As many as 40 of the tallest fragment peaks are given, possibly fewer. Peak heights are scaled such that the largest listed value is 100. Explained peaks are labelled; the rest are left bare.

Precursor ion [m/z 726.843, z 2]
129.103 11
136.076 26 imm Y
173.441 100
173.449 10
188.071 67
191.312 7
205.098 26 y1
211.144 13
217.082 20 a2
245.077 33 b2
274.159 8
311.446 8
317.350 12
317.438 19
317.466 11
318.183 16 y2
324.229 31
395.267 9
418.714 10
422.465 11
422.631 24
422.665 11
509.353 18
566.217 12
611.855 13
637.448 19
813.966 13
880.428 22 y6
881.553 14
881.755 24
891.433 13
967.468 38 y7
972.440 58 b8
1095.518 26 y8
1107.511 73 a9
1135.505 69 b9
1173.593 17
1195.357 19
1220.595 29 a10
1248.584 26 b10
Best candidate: DELQSERNYLW [99%]
Modifications: none; Chemical formula: C64H93N17O22; Precursor neutral mass: 1451.671 Da

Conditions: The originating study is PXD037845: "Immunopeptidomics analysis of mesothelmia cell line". Taxonomy: Homo sapiens. The peptides were not produced by a protease digestion step. Instrument of acquisition: Orbitrap Fusion.